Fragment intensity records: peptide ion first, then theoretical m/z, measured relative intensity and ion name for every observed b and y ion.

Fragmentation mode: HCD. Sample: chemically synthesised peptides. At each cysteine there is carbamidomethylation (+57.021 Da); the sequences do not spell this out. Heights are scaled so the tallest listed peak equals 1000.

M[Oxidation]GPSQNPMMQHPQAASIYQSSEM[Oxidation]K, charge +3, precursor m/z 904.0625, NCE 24
(147.113,91) y1, (205.064,84) b2, (294.148,65) y2, (302.117,44) b3, (389.149,48) b4,
(517.208,122) b5, (597.255,71) y5, (628.254,48) b11(2+), (631.250,276) b6, (728.343,240) y13(2+),
(796.872,91) y14(2+), (888.377,139) y7, (926.422,168) y16(2+), (1040.469,1000) y18(2+), (1088.493,62) y9,
(1097.490,516) y19(2+), (1159.530,56) y10, (1161.519,71) y20(2+), (1205.035,78) y21(2+), (1253.562,119) y22(2+),
(1255.502,70) b11, (1282.072,54) y23(2+), (1455.678,133) y13

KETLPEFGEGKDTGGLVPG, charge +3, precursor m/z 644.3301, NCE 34
(173.092,1000) y2, (258.145,69) b2, (272.160,15) y3, (359.193,23) b3, (442.266,3) y5,
(472.277,119) b4, (516.256,5) b9(2+), (569.329,33) b5, (666.328,11) b12(2+), (698.372,25) b6,
(715.362,3) y8, (716.851,4) b13(2+), (745.362,12) b14(2+), (773.873,18) b15(2+), (830.415,22) b16(2+),
(845.440,22) b7, (879.949,11) b17(2+), (902.462,7) b8, (1029.521,3) y11, (1031.504,16) b9,
(1088.526,7) b10, (1216.621,5) b11, (1331.648,6) b12

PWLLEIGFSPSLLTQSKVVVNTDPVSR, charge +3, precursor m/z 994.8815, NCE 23
(175.119,114) y1, (284.139,316) b2, (361.219,129) y3, (397.223,326) b3, (458.272,242) y4,
(510.307,204) b4, (639.350,428) b5, (752.434,355) b6, (788.390,138) y7, (809.456,89) b7,
(887.458,87) y8, (970.544,318) y18(2+), (986.527,447) y9, (1014.060,291) y19(2+), (1043.556,108) b9,
(1087.594,320) y20(2+), (1116.105,1000) y21(2+), (1172.647,500) y22(2+), (1237.168,366) y23(2+), (1293.710,213) y24(2+),
(1350.253,172) y25(2+)

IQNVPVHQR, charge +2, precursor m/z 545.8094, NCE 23
(175.119,160) y1, (242.150,289) b2, (303.178,57) y2, (356.193,263) b3, (425.238,82) y7(2+),
(455.261,406) b4, (489.267,188) y8(2+), (636.358,1000) y5, (735.426,92) y6, (849.469,443) y7

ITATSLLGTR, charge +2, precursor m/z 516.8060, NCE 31
(175.119,115) y1, (215.139,464) b2, (276.167,28) y2, (286.176,28) b3, (333.188,224) y3,
(374.222,24) y7(2+), (387.224,22) b4, (446.272,241) y4, (474.256,33) b5, (559.356,183) y5,
(587.340,27) b6, (646.388,335) y6, (747.436,448) y7, (818.473,1000) y8, (919.521,457) y9

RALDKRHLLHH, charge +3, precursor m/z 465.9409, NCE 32
(156.077,1000) y1, (293.136,65) y2, (456.257,829) b4, (470.783,458) y7(2+), (495.801,96) b8(2+),
(552.343,146) b9(2+), (620.873,527) b10(2+), (656.363,37) y5